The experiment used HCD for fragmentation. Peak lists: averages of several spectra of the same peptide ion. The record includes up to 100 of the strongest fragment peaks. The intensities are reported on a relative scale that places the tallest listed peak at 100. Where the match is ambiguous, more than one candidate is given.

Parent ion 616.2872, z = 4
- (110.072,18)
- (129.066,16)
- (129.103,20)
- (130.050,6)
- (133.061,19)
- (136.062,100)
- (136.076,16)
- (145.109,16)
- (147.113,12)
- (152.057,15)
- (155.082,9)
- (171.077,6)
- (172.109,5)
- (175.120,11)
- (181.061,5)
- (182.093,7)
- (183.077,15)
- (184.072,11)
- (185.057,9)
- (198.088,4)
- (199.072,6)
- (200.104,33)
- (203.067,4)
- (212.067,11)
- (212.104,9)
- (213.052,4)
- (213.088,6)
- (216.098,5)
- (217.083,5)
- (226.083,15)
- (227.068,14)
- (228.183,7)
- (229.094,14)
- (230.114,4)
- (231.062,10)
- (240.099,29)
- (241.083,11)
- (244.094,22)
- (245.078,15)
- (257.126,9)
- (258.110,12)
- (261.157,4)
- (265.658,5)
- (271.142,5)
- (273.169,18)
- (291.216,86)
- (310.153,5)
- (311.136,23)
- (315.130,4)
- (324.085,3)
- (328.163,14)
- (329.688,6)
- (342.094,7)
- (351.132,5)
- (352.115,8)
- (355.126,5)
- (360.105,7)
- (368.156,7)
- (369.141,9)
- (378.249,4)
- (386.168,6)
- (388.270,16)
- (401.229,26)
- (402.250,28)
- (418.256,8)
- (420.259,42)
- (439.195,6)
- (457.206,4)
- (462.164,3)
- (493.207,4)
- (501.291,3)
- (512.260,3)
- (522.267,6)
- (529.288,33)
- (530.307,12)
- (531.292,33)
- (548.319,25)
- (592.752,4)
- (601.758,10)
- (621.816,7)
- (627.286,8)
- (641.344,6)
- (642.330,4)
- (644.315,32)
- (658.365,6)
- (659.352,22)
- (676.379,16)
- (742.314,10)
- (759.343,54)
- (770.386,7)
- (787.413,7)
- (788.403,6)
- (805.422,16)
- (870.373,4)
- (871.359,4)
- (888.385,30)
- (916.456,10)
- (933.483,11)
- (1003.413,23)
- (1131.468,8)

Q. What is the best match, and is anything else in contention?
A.
* (+144.10)-QQQDDEDQAQAQQEQQEK(+144.10): 0.99

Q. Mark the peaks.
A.
| m/z | ion |
|---|---|
| 145.109 | whole tag |
| 172.109 | internal QA-CO |
| 200.104 | internal QA |
| 203.067 | internal DD-CO |
| 216.098 | internal QD-CO |
| 217.083 | internal DE-CO |
| 227.068 | internal DE-H2O |
| 230.114 | internal QE-CO |
| 231.062 | internal DD |
| 240.099 | internal QE-H2O |
| 244.094 | internal QD |
| 245.078 | internal DE |
| 257.126 | internal QQ |
| 258.110 | internal QE |
| 265.658 | y3-H2O++ |
| 271.142 | internal AQA |
| 273.169 | b1 |
| 291.216 | y1 |
| 315.130 | internal DQA |
| 328.163 | internal QAQ |
| 329.688 | y4-H2O++ |
| 342.094 | internal DDE-H2O |
| 360.105 | internal DDE |
| 368.156 | internal QQE-H2O |
| 386.168 | internal QQE |
| 401.229 | b2 |
| 402.250 | y2-H2O |
| 420.259 | y2 |
| 457.206 | internal AQQE |
| 501.291 | a3 |
| 512.260 | b3-NH3 |
| 522.267 | y7-H2O++ |
| 529.288 | b3 |
| 530.307 | y3-H2O |
| 548.319 | y3 |
| 621.816 | y9-H2O++ |
| 627.286 | b4-NH3 |
| 644.315 | b4 |
| 658.365 | y4-H2O |
| 659.352 | y4-NH3 |
| 676.379 | y4 |
| 742.314 | b5-NH3 |
| 759.343 | b5 |
| 787.413 | y5-H2O |
| 788.403 | y5-H2O 13C |
| 805.422 | y5 |
| 870.373 | b6-H2O |
| 871.359 | b6-NH3 |
| 888.385 | b6 |
| 916.456 | y6-NH3 |
| 933.483 | y6 |
| 1003.413 | b7 |
| 1131.468 | b8 |

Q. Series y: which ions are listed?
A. y1, y2, y3, y4, y5 and y6.